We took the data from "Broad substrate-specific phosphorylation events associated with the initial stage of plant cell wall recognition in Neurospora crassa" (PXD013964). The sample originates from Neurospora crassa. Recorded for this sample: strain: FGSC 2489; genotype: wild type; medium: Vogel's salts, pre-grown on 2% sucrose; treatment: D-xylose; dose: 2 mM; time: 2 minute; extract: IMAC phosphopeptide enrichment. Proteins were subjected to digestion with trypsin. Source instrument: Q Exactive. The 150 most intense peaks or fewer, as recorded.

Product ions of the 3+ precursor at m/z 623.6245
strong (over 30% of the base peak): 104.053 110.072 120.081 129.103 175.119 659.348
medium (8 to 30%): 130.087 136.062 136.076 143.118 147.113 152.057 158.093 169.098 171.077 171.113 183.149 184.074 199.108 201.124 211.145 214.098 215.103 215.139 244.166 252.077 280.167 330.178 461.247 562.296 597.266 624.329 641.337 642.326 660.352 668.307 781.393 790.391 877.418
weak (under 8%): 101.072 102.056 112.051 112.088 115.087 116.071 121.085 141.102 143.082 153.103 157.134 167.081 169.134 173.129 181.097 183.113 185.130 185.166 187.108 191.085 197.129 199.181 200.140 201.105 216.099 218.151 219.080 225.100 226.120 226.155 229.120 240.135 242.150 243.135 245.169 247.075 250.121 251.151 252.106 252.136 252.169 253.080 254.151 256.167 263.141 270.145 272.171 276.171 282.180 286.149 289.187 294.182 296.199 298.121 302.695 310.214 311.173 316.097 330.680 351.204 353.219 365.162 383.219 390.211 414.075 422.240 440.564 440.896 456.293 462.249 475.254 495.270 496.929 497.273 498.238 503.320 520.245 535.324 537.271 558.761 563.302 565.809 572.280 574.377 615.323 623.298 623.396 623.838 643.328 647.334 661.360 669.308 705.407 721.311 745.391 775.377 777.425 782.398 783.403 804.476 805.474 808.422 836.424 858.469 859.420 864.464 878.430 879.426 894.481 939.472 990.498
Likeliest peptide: DMS(ph)PIAALLSMPTASQR (very strong)
PTMs: phosphorylation on S3
Chemical formula: C75H130N21O28PS2
Precursor error: -3.0 ppm
Share of listed intensity explained: 36%
Source protein: BZIP domain-containing protein (NCU05617, Q7S5U9)
Protein positions: 307-323
Precursor neutral mass: 1867.852 Da
Identified fragments: imm Q at 101.072 | imm M at 104.053 | imm R-NH3 at 112.088 | y1-NH3 at 158.093 | y1 at 175.119 | a2 at 219.080 | b2 at 247.075 | int. PTA-H2O at 252.136 | int. IAA at 256.167 | int. PTA at 270.145 | int. PIA at 282.180 | y2-NH3 at 286.149 | b3-H3PO4 at 316.097 | y6^2 at 330.178 | y6^2 13C at 330.680 | int. PIAA at 353.219 | y3 at 390.211 | b3 at 414.075 | y4 at 461.247 | y4 13C at 462.249 | y5 at 562.296 | y5 13C at 563.302 | b6-H3PO4 at 597.266 | y6-H2O at 641.337 | y6-NH3 at 642.326 | y6-NH3 13C at 643.328 | y6 at 659.348 | y6 13C at 660.352 | y6 13C2 at 661.360 | b7-H3PO4 at 668.307 | b7-H3PO4 13C at 669.308 | b8-H3PO4 at 781.393 | b8-H3PO4 13C at 782.398 | b8-H3PO4 13C2 at 783.403 | y7 at 790.391 | y8 at 877.418 | b9-H3PO4 at 894.481 | y9 at 990.498